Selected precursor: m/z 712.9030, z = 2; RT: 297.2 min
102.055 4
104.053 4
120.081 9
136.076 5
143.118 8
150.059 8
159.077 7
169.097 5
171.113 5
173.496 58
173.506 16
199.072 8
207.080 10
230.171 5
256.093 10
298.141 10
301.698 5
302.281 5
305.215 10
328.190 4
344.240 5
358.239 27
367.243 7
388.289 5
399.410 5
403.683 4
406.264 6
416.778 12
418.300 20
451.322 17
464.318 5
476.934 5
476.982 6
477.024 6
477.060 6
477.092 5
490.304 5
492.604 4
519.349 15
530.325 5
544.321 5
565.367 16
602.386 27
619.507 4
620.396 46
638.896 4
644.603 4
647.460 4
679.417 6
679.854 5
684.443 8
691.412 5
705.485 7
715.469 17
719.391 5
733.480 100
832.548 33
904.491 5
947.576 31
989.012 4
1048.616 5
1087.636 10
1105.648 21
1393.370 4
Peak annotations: 104.053 -> imm(M) | 143.118 -> internal GI-CO | 150.059 -> y1 | 159.077 -> internal TG | 171.113 -> internal GI | 207.080 -> y2 | 305.215 -> tag ion | 328.190 -> internal IVD | 406.264 -> b1 | 519.349 -> b2 | 602.386 -> b3-H2O | 620.396 -> b3 | 705.485 -> a4 | 715.469 -> b4-H2O | 733.480 -> b4 | 832.548 -> b5 | 947.576 -> b6 | 1048.616 -> b7 | 1087.636 -> b8-H2O | 1105.648 -> b8
Proposed sequence: (+304.21)-TLTIVDTGIGM
Chance of being right: 0.50
Could also be: (+304.21)-TLTLVDTGIGM (prob. 0.50)
Precursor neutral mass: 1423.791 Da

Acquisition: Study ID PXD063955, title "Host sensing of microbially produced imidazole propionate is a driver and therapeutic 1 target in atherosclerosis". The sample was sourced from Mus musculus. Cells lysed in 2% SDS/TCEP buffer with protease and phosphatase inhibitors, boiled, clarified; protein digested and analysed by LC-MS/MS on an Orbitrap Fusion, likely isobaric-labelled multiplexes with peptide fractions. The peptides come from proteins digested with trypsin. The spectra come from Orbitrap Fusion, and fragmentation was by HCD.